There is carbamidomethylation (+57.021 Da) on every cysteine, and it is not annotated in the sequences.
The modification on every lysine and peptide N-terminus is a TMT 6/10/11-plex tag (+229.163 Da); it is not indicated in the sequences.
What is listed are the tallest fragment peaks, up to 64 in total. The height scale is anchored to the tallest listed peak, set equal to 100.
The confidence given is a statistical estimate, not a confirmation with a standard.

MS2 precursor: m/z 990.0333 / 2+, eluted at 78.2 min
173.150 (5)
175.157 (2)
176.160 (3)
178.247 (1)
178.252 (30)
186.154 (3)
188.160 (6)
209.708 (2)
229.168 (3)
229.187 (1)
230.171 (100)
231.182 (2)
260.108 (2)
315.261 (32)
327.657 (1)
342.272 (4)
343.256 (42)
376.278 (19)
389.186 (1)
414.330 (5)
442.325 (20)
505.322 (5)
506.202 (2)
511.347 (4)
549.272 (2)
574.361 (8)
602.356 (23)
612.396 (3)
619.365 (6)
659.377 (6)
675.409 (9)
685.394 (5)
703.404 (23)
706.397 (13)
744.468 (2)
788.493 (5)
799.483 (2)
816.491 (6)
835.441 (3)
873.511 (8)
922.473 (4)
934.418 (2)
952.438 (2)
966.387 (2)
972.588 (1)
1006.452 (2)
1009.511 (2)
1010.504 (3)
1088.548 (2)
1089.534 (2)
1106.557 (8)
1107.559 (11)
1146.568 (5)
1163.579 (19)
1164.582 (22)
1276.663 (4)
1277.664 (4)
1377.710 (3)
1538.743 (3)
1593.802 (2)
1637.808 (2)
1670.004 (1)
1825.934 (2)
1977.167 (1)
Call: IVCTIGPSSESNEK [0.99]
PTMs: only the fixed ones; Monoisotopic mass: 1978.0447 Da; Backbone bonds with an ion: 13 of 13; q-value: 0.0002; Protein: Pyruvate kinase (Dhaf_2755, B8FWG8); Protein's organism: Desulfitobacterium hafniense; Precursor neutral mass: 1978.052 Da; Order not shown by the fragments: none
Peak assignments: 230.171 = cleaved tag | 260.108 = internal VC | 315.261 = a(1) | 343.256 = b(1) | 376.278 = y(1) | 414.330 = a(2) | 442.325 = b(2) | 505.322 = y(2) | 574.361 = a(3) | 602.356 = b(3) | 619.365 = y(3) | 675.409 = a(4) | 685.394 = b(4)-H2O | 703.404 = b(4) | 706.397 = y(4) | 788.493 = a(5) | 816.491 = b(5) | 835.441 = y(5) | 873.511 = b(6) | 922.473 = y(6) | 1009.511 = y(7) | 1088.548 = y(8)-H2O | 1089.534 = y(8)-NH3 | 1106.557 = y(8) | 1107.559 = y(8) iso1 | 1163.579 = y(9) | 1164.582 = y(9) iso1 | 1276.663 = y(10) | 1277.664 = y(10) iso1 | 1377.710 = y(11)

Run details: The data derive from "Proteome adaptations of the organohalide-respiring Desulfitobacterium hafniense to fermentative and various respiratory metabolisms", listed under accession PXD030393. This one is from Desulfitobacterium hafniense DCB-2. Recorded for this sample: strain: DCB-2; material: cells; extract: OFF-Gel peptide fraction; fraction: 02. Protein cleavage by trypsin. The measurements used Orbitrap Fusion Lumos as the mass spectrometer and HCD for fragmentation.